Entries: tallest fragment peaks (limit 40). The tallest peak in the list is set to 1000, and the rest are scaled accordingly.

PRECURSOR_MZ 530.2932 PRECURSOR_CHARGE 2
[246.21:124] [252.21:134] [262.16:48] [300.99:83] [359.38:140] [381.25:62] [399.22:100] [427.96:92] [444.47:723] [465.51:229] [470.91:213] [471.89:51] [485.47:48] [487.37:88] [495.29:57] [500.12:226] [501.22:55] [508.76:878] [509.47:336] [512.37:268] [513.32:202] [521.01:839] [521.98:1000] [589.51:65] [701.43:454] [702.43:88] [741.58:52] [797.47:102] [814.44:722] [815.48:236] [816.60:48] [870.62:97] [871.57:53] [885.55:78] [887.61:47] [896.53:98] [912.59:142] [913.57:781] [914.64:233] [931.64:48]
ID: (carb)-EAARTEIVK - 0.85; other - 0.15
Modifications: carbamylation on the N-terminus
Monoisotopic mass: 1058.5720 Da
Mass error: -0.2 ppm
Explained intensity: 52%
Backbone bonds with an ion: 5 of 8
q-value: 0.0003
From protein: ATP synthase subunit b (atpF, P37814)
Taxon: Bacillus subtilis
Order not fixed by the main ion series: A2-R4, T5-E6
Ion assignments: 246.21: y(2) | 359.38: y(3) | 589.51: y(5) | 887.61: y(8) | 444.47: y(8)++ | 701.43: b(6) | 814.44: b(7) | 913.57: b(8) | 870.62: y(8)-NH3 | 797.47: b(7)-NH3 | 896.53: b(8)-NH3 | 885.55: a(8) | 521.01: p-H2O++ | 702.43: b(6) M+1 | 815.48: b(7) M+1 | 871.57: y(8)-NH3 M+1 | 914.64: b(8) M+1

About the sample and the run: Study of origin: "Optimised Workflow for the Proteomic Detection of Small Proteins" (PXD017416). Sample from Bacillus subtilis subsp. subtilis str. 168. The sample: strain: 168 trp+; material: cells; extract: Lys-C digest; method: LTQ Orbitrap Elite, CID. The peptide ions were fragmented by CID. Fragment m/z values are accurate only to about 0.5.